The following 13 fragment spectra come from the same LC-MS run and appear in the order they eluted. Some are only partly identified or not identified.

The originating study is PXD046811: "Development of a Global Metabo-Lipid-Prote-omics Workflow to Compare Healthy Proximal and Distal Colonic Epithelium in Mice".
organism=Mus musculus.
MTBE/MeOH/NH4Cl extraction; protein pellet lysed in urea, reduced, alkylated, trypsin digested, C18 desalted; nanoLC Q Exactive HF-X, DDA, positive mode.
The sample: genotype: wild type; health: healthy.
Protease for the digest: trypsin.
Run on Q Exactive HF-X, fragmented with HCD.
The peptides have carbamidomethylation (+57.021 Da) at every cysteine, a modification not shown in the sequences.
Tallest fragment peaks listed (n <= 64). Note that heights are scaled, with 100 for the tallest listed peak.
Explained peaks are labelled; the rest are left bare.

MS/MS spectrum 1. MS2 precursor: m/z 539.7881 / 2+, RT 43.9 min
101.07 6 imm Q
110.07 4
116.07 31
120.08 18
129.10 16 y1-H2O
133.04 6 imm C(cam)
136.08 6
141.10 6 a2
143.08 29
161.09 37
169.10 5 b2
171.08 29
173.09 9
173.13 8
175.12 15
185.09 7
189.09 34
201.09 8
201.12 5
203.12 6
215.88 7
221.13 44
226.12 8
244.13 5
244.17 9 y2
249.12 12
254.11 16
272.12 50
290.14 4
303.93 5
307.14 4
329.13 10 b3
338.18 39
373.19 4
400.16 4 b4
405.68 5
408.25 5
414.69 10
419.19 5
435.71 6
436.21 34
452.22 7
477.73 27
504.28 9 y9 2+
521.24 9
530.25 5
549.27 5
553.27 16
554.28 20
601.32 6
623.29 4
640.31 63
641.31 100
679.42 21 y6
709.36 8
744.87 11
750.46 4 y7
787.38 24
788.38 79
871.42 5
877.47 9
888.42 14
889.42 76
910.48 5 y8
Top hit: APCAPPLQPK, 0.65

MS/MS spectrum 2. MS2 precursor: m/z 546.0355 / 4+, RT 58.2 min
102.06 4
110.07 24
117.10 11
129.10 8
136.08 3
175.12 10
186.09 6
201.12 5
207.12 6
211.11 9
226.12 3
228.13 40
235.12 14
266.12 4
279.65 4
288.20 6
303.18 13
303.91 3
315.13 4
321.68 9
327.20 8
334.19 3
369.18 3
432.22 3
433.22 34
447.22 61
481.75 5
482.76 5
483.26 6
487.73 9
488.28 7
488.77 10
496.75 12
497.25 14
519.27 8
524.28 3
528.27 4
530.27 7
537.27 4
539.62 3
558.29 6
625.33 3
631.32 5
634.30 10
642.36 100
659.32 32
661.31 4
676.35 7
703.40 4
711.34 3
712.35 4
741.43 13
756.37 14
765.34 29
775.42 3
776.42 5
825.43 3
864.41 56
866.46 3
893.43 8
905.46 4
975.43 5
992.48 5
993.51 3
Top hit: no peptide assigned

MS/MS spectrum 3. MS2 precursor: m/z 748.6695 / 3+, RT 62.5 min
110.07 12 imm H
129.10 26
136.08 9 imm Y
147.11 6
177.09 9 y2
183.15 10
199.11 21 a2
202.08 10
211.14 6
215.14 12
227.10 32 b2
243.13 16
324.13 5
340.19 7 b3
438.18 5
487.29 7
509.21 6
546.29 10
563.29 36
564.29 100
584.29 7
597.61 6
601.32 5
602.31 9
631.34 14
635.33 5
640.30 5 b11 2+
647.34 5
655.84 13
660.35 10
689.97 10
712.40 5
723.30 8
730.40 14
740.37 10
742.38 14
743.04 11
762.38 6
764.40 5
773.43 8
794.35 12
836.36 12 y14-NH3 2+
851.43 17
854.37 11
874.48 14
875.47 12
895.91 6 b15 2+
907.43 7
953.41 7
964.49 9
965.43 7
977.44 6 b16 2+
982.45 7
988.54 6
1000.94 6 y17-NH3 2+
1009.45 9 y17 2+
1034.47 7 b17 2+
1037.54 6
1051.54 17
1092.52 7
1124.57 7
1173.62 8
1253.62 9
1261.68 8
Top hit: PELSEPTHNHHPHNYYNSA, 0.70

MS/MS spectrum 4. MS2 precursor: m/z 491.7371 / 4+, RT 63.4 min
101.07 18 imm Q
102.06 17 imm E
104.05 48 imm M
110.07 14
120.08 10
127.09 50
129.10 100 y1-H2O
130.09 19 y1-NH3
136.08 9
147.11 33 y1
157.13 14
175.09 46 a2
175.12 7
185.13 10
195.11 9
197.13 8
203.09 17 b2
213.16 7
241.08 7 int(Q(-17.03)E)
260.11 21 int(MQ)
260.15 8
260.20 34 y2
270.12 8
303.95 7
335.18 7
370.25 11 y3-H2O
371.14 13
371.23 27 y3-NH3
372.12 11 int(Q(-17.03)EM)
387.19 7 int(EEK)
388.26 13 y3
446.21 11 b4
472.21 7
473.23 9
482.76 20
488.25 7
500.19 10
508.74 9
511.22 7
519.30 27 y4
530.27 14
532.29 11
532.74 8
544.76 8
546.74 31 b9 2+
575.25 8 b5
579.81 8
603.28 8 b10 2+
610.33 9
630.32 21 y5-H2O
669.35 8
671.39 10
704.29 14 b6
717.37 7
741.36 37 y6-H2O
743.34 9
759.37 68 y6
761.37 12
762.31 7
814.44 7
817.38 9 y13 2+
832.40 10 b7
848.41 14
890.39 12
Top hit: AMKDEEKMELQ(-17.03)EMQLK, 0.75

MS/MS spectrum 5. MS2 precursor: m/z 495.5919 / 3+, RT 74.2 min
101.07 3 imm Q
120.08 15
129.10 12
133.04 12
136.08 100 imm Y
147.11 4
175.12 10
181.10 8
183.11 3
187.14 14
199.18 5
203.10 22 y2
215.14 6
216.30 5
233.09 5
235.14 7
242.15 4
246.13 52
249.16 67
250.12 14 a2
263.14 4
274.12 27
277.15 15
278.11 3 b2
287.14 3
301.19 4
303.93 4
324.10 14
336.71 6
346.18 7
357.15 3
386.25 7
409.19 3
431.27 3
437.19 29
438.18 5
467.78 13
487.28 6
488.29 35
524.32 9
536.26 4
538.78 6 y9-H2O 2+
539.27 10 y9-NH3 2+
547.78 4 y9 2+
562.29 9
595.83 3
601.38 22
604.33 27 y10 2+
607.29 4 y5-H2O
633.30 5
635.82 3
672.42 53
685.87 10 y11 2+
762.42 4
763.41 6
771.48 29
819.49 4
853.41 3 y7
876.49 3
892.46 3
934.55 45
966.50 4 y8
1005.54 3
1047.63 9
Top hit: NYLQLLDRHEPS, 0.60

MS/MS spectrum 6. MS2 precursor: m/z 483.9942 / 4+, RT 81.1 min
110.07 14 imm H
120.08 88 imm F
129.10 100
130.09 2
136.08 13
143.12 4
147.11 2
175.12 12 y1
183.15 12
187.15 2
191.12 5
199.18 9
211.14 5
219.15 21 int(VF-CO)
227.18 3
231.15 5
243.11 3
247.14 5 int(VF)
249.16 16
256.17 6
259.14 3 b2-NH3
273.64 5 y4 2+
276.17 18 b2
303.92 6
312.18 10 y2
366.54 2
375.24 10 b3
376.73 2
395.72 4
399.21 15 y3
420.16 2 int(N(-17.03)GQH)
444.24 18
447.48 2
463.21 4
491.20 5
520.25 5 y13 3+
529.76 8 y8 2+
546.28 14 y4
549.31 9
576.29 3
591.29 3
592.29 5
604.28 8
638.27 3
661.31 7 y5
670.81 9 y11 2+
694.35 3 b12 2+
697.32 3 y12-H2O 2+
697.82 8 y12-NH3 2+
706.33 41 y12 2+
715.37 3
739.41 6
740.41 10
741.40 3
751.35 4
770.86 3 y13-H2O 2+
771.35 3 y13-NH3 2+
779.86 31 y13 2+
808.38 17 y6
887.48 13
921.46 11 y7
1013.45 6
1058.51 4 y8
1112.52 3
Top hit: FKVFAN(-17.03)GQHLFDFSHR, 0.45 / FKVFANGQ(-17.03)HLFDFSHR, 0.30
The peaks do not settle the modification site.

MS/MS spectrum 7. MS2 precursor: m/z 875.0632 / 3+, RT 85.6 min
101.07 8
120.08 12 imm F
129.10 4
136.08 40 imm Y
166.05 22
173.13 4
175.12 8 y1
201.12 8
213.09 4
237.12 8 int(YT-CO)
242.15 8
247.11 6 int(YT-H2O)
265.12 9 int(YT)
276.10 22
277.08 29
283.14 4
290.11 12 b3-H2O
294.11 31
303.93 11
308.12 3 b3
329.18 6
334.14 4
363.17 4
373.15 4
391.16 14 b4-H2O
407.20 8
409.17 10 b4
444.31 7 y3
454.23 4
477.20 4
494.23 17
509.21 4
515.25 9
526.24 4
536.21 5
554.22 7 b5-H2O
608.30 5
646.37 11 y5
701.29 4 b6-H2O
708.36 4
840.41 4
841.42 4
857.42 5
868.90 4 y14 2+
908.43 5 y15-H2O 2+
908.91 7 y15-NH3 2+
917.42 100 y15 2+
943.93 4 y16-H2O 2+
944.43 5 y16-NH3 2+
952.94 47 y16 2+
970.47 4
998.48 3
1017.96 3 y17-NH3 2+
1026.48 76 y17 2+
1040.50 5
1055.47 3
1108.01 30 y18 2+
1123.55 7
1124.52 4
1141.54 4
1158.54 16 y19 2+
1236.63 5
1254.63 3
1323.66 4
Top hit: GSYTYFAPSNEAW(+31.99)ENLDSDIRR, 0.35

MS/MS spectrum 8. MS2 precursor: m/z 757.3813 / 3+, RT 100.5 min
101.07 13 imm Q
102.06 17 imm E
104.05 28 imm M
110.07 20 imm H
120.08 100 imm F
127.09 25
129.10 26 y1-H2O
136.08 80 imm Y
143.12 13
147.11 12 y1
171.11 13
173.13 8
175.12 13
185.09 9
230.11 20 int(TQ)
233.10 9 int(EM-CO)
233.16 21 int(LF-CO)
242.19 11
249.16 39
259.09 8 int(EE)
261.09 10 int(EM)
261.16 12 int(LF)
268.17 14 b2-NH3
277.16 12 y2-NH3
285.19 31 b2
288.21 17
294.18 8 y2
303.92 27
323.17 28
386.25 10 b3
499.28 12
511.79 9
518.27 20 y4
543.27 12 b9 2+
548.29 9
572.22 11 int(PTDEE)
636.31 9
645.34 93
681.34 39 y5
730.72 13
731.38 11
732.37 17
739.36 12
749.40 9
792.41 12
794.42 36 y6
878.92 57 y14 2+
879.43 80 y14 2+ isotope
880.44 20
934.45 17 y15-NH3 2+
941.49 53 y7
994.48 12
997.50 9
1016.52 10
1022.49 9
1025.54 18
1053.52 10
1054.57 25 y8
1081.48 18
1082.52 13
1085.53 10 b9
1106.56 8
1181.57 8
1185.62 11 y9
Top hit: LK(+43.01)TQPTDEEMLFIYSHFK, 0.70 / (+43.01)-LKTQPTDEEMLFIYSHFK, 0.15
The peaks do not settle the modification site.

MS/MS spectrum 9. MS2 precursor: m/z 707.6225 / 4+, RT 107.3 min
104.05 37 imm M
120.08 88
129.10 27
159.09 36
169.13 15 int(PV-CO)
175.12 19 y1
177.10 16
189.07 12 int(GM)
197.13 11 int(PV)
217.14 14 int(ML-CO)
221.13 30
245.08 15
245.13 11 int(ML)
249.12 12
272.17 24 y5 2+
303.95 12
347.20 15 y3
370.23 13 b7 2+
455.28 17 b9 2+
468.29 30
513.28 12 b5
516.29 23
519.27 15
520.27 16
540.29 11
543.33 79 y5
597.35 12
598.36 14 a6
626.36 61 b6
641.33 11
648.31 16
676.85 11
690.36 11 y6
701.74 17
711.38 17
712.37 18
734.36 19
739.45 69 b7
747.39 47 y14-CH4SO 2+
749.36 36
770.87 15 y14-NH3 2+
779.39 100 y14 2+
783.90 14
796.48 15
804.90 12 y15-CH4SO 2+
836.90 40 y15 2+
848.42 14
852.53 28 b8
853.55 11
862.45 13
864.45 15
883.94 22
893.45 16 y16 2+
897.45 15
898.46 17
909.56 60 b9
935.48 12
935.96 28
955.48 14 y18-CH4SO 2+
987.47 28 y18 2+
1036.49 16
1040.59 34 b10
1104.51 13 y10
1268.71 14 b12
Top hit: GRDLAILLGMLDPVEKDANNM(+15.99)PVTAR via the M+2 peak, 0.98
Matched intensity: 56%

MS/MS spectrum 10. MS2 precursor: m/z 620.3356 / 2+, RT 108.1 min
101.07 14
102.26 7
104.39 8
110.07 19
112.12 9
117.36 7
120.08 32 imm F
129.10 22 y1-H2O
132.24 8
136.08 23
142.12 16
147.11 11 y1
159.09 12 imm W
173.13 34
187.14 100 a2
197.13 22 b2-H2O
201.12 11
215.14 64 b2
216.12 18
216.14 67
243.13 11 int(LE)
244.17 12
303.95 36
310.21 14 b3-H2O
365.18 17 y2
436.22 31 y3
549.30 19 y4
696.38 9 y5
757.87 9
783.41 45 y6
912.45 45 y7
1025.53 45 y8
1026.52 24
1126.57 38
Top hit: ITLESFLAW(+31.99)K, 0.90
Matched intensity: 58%

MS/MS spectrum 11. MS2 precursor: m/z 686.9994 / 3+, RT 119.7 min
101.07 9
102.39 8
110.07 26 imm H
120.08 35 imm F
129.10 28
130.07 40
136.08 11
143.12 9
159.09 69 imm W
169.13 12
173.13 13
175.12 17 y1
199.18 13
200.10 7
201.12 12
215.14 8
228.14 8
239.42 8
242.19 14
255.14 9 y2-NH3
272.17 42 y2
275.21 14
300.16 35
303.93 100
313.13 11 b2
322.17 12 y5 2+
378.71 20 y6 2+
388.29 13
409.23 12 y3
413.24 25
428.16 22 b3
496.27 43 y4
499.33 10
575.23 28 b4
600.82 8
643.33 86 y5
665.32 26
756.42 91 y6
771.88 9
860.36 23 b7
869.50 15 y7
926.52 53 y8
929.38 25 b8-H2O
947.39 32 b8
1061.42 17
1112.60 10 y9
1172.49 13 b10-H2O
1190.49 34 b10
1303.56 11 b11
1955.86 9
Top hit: (+27.99)-FHDFLGDSWGILFSHPR, 0.85
Matched intensity: 61%

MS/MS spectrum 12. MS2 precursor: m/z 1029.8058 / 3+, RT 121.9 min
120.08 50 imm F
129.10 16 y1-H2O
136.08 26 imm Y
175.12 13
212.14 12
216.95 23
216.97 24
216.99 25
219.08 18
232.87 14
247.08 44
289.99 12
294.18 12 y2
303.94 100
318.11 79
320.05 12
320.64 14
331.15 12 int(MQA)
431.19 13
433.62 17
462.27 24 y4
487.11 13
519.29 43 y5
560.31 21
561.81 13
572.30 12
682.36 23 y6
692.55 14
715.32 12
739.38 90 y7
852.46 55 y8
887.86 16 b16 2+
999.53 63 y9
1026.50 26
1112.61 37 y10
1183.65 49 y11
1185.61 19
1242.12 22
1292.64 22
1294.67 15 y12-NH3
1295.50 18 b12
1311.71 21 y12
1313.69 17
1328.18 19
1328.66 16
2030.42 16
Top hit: YCGSGFHGSDNLFSNMQALFIGYGPAFK via the M+2 peak, 0.90
Matched intensity: 46%

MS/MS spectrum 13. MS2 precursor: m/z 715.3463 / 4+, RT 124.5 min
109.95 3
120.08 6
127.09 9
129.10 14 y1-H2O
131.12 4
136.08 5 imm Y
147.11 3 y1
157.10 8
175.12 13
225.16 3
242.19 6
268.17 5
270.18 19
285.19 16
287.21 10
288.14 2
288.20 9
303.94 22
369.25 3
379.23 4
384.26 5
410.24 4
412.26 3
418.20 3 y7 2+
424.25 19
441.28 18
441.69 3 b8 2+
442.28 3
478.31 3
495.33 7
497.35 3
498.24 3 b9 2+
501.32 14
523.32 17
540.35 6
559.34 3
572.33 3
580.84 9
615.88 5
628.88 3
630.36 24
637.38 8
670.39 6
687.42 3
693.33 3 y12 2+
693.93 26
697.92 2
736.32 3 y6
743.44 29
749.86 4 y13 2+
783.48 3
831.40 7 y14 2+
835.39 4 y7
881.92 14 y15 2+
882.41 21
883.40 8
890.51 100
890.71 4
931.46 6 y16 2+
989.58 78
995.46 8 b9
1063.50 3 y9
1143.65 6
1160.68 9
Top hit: ECHGLVDALVTYINHALDVGKCEDK via the M+2 peak, 0.90
Matched intensity: 12%